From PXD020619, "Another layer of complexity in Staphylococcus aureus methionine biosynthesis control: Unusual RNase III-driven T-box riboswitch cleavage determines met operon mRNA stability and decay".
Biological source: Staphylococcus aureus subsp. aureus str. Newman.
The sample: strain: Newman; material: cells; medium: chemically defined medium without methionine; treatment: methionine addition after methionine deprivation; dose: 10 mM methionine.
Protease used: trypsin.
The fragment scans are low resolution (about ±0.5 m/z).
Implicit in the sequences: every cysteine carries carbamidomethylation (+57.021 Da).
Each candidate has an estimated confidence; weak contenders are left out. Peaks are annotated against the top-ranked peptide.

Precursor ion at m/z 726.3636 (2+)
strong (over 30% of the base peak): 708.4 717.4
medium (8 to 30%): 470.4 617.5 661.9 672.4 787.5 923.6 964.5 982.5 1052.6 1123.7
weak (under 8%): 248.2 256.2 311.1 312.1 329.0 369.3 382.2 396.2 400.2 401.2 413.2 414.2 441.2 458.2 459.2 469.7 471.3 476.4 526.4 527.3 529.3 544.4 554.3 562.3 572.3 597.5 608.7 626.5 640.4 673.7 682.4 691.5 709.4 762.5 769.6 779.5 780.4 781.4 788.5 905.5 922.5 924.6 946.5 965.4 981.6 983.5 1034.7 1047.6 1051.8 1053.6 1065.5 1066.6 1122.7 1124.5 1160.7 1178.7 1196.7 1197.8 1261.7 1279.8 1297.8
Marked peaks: y2+ +TK[Label:13C(6)15N(2)] 256.2 | y3+ +L 369.3 | y4+ +T 470.4 | y6+ +SD 672.4 | y7+ +D 787.5 | y8+ +K[Label:13C(6)15N(2)] 923.6 | y9+ +E 1052.6 | y10+ +A 1123.7 | y11++ +Q 626.5 | y12++ +A 661.9 | b4+ 400.2 | b5+ +E 529.3 | b7+ +K[Label:13C(6)15N(2)]D 780.4 | b9+ +SD 982.5 | b11+ +TL 1196.7 | y11-H2O++ 617.5 | b4-H2O+ 382.2 | b7-H2O+ 762.5 | b9-H2O+ 964.5 | b10-H2O+ 1065.5 | b11-H2O+ 1178.7 | prec-H2O++ 717.4 | y4+ 13C 471.3 | b7+ 13C 781.4 | y7+ 13C 788.5 | y8+ 13C 924.6 | b9+ 13C 983.5 | y9+ 13C 1053.6 | y10+ 13C 1124.5 | b11+ 13C 1197.8
Assignment: EAQAEK[Label:13C(6)15N(2)]DSDTLTK[Label:13C(6)15N(2)] (99%)
PTMs: a heavy SILAC label on K6 and a heavy SILAC label on K13
Monoisotopic mass: 1450.7122 Da
Intensity explained: 67%
Cleavages seen: 10 of 12
From protein: Uncharacterized protein (NWMN_1631, A0A0H3KH29)
Residues: 291-303
Protein's organism: Staphylococcus aureus
Neutral mass: 1450.713 Da
Residues the ladder does not order: S8-D9, T12-K13